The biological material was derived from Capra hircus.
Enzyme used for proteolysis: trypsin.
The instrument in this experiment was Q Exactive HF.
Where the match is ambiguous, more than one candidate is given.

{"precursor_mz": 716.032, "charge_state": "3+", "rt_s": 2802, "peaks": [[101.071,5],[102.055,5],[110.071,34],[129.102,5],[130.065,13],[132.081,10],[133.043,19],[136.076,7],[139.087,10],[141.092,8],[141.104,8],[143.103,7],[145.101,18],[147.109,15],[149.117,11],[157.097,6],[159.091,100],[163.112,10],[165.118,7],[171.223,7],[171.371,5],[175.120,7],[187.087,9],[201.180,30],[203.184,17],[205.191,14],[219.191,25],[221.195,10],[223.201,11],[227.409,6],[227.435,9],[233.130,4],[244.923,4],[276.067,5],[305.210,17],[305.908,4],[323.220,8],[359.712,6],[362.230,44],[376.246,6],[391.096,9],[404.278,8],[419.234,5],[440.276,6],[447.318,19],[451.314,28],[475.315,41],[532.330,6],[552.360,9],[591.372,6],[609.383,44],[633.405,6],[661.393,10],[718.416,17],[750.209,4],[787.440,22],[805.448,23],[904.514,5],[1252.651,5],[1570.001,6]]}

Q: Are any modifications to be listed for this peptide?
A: Reportable modification: yes; an iTRAQ 8-plex tag on the N-terminus, carbamidomethylation on C7 and an iTRAQ 8-plex tag on K14.

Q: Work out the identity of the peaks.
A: 451.314 is y1+; 552.360 is y2+; 609.383 is y3+; 362.230 is b1+; 475.315 is b2+; 661.393 is b3+; 718.416 is b4+; 805.448 is b5+; 904.514 is b6+; 591.372 is y3-H2O+; 787.440 is b5-H2O+; 447.318 is a2+; 133.043 is Imm-C(cam); 159.091 is Imm-W; 305.210 is whole tag

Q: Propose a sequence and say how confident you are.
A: (itraq8)-GIWGSVC(cam)DDGWGTK(itraq8) (0.99)

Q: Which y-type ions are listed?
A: y1, y2 and y3.

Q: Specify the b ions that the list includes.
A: b1, b2, b3, b4, b5 and b6.